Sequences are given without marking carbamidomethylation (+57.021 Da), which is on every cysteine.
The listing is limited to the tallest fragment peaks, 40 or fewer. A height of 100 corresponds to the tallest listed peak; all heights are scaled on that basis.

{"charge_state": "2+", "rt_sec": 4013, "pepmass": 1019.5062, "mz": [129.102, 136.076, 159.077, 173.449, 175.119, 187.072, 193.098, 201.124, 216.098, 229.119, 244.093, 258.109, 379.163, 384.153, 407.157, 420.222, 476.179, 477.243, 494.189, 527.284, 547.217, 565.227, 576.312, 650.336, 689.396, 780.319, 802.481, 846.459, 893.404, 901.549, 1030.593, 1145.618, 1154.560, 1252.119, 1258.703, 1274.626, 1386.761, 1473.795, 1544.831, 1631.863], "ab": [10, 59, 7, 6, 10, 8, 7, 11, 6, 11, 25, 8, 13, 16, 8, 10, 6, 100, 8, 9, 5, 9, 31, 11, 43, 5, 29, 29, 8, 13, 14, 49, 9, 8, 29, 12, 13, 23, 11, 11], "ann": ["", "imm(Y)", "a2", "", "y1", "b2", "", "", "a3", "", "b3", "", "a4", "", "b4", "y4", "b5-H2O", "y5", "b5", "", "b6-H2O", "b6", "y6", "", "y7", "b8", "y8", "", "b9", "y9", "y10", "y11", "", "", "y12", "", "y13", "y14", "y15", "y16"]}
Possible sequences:
- DAGYSASQIDEVILVGGSTR: firm
PTMs: none
Elemental formula: C86H140N24O33
Monoisotopic mass: 2037.0015 Da
Share of listed intensity explained: 79%
Backbone bonds with an ion: 16 of 19
Residues the ladder does not order: D1-A2, G17-T19
Probably co-isolated: DLLNAWSQKPDGIADHTVGSSNLTYIGADGQPVSTSVEK [z=4] - b2 229.119, b5 527.284, y6 650.336, y8 846.459, y13 1274.626

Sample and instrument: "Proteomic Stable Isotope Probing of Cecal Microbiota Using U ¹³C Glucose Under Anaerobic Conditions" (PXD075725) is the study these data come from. The enzyme used for digestion was trypsin. Mass spectrometer: Orbitrap Fusion Lumos. Fragmentation method: HCD.